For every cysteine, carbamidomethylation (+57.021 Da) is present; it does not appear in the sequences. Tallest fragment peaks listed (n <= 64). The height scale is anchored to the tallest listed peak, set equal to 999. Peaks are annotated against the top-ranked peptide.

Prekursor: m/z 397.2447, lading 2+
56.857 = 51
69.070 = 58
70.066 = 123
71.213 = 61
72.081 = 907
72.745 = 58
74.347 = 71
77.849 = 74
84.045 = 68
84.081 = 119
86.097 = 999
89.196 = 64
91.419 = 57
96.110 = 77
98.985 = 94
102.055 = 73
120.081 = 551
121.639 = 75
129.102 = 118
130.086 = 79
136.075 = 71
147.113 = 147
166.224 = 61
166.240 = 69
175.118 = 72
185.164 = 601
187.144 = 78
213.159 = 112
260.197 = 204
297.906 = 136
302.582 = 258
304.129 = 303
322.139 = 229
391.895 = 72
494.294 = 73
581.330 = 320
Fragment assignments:
m/z 147.11: y1 +K
m/z 260.20: y2 +I
m/z 494.29: y4 +SF
m/z 581.33: y5 +S
m/z 213.16: b2 +VL
m/z 129.10: y1-H2O
m/z 130.09: y1-NH3
m/z 185.16: a2
m/z 304.13: int(SSF-H2O)
m/z 322.14: int(SSF)
m/z 72.08: imm. V
m/z 84.08: imm. K-NH3
m/z 86.10: imm. L/I
m/z 120.08: imm. F
Leading candidate: VLSSFIK
Posterior probability: 0.85
Mods: none | Calculated mass: 792.4745 Da | Backbone bonds with an ion: 4 of 6 | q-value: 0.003 | Precursor neutral mass: 792.475 Da | Order not shown by the fragments: V1-L2, S4-F5

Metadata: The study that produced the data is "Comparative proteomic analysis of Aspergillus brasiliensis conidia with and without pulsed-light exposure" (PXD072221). Sample organism: Aspergillus brasiliensis CBS 101740. Proteins were subjected to digestion with trypsin. MS used: Q Exactive HF.